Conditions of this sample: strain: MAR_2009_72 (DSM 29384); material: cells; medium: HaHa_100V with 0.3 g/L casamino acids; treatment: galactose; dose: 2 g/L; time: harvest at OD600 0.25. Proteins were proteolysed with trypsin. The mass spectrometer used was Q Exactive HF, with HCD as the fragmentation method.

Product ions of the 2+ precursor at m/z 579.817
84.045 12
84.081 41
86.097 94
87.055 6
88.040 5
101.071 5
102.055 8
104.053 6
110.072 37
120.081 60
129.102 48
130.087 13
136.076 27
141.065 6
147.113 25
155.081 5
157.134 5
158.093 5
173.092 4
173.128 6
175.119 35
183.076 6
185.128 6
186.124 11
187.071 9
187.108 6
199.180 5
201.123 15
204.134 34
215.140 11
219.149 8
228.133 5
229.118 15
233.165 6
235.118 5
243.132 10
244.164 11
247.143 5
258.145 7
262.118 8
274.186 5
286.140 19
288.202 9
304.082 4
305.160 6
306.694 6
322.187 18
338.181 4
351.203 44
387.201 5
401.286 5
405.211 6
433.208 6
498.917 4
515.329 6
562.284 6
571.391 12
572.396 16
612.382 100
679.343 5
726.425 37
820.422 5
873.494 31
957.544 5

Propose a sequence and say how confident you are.
ADVFNPGAIVR [very strong, 99%]

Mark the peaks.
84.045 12 ?
84.081 41 ?
86.097 94 Imm-L/I
87.055 6 Imm-N
88.040 5 Imm-D
101.071 5 ?
102.055 8 ?
104.053 6 ?
110.072 37 ?
120.081 60 Imm-F
129.102 48 ?
130.087 13 ?
136.076 27 ?
141.065 6 ?
147.113 25 ?
155.081 5 internal PG
157.134 5 internal AI-CO
158.093 5 y1-NH3
173.092 4 ?
173.128 6 ?
175.119 35 y1
183.076 6 ?
185.128 6 internal AI
186.124 11 ?
187.071 9 b2
187.108 6 ?
199.180 5 ?
201.123 15 ?
204.134 34 ?
215.140 11 ?
219.149 8 internal VF-CO
228.133 5 ?
229.118 15 ?
233.165 6 ?
235.118 5 ?
243.132 10 ?
244.164 11 ?
247.143 5 internal VF
258.145 7 a3
262.118 8 internal FN
274.186 5 y2
286.140 19 b3
288.202 9 ?
304.082 4 ?
305.160 6 ?
306.694 6 y6++
322.187 18 ?
338.181 4 ?
351.203 44 ?
387.201 5 ?
401.286 5 ?
405.211 6 a4
433.208 6 b4
498.917 4 ?
515.329 6 y5
562.284 6 ?
571.391 12 ?
572.396 16 ?
612.382 100 y6
679.343 5 ?
726.425 37 y7
820.422 5 ?
873.494 31 y8
957.544 5 ?

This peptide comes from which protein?
Pesticidal protein Cry15Aa (CJ263_16555, A0A223V8R2, Maribacter cobaltidurans), residues 70 to 80 (other genes whose proteins hold it: 1).